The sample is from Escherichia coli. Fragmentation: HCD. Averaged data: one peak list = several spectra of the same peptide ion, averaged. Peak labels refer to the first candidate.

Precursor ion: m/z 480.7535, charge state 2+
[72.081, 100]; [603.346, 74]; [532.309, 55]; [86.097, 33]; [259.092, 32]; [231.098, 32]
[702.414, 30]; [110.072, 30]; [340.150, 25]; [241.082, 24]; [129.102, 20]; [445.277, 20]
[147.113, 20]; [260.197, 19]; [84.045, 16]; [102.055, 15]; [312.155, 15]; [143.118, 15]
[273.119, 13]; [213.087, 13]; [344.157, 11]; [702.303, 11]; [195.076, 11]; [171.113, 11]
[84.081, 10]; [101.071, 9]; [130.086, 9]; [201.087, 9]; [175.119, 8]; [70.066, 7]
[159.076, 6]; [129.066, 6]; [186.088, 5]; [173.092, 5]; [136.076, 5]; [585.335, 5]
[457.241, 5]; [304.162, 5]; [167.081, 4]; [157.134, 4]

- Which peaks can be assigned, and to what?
  147.113 y(1) +K, 260.197 y(2) +I, 445.277 y(4) +GQ, 532.309 y(5) +S, 603.346 y(6) +A, 702.414 y(7) +V, 259.092 b(2) +EE, 129.102 y(1)-18, 130.086 y(1)-17, 585.335 y(6)-18, 241.082 b(2)-18, 340.150 b(3)-18, 102.055 a(1), 231.098 a(2), 143.118 VA-28 internal, 159.076 AS internal, 171.113 VA internal, 186.088 GQ internal, 273.119 SGQ internal, 344.157 ASGQ internal, 72.081 immonium V, 84.045 immonium E-18, 84.081 immonium K-17, 86.097 immonium L/I, 101.071 immonium Q

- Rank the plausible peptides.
  1. EEVASGQIK (confidence 0.99)

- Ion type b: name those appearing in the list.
  b2.

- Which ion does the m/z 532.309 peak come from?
  The peak at m/z 532.309 is y(5): the last 5 residues (SGQIK), charge 1+.

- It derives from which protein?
  Multidrug resistance protein MdtE (mdtE, P37636), residues 224 to 232.

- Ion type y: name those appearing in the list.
  y1, y2, y4, y5, y6 and y7.